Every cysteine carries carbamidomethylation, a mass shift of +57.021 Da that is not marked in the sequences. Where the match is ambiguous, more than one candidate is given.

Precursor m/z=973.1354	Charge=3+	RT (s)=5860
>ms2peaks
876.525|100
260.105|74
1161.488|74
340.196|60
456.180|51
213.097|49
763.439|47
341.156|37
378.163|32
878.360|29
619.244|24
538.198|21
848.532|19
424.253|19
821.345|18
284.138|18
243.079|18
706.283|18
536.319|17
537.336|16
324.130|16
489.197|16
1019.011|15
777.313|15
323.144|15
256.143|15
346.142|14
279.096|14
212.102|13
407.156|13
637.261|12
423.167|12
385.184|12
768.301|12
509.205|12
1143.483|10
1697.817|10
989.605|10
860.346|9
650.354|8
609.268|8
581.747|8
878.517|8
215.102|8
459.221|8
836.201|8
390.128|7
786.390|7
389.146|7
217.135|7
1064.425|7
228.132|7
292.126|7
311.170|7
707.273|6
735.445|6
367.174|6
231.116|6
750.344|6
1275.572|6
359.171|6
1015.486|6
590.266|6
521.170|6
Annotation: y2 = 213.097, y3 = 341.156, y4 = 456.180, y5 = 619.244, y6 = 706.283, y7 = 777.313, y8 = 878.360, y9 = 1064.425, y10 = 1161.488, y16 = 1697.817, y20²⁺ = 1019.011, b2 = 260.105, b3 = 423.167, b4 = 538.198, b5 = 637.261, b6 = 768.301, y3-H2O = 323.144, y3-NH3 = 324.130, y8-H2O = 860.346, y10-H2O = 1143.483, b2-NH3 = 243.079, b4-NH3 = 521.170, a5 = 609.268, int(PGG) = 212.102, int(DV) = 215.102, int(GGL) = 228.132, int(VM) = 231.116, int(PW-CO) = 256.143, int(YD) = 279.096, int(PW) = 284.138, int(QY) = 292.126, int(PVGG) = 311.170, int(PGGK) = 340.196, int(DVM) = 346.142, int(WTA) = 359.171, int(PWT-H2O) = 367.174, int(YDV) = 378.163, int(PWT) = 385.184, int(QYD) = 407.156, int(PVGGL) = 424.253, int(DVMI) = 459.221, int(YDVM) = 509.205, int(PGGKPV) = 536.319, int(PVGGLI) = 537.336
What it could be:
* MQYDVMIPGGKPVGGLIPWTASYN[Deamidated]QGH (99%)
Monoisotopic mass: 2916.3939 Da
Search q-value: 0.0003
Protein: Uncharacterized protein (NITMOv2_4475, A0A0K2GIZ3)
Taxon: Nitrospira moscoviensis
Precursor neutral mass: 2916.384 Da
Residues the ladder does not order: M1-Q2, P8-K11, P12-I17, G26-H27

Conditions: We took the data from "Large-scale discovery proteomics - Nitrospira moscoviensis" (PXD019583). The sample was sourced from Nitrospira moscoviensis. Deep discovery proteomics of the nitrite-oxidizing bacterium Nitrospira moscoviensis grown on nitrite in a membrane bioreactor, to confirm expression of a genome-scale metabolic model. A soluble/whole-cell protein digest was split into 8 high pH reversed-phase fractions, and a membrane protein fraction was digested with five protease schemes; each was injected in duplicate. Sample details: run type: fraction series; strain: M-1; genome: NZ_CP011801.1; material: cells; medium: NOB mineral salts medium with nitrite; setting: membrane bioreactor, steady state; extract: soluble protein fraction, high pH reversed-phase fractionated; fraction: high pH fraction 8. The digesting enzyme was trypsin. Spectrometer: Q Exactive.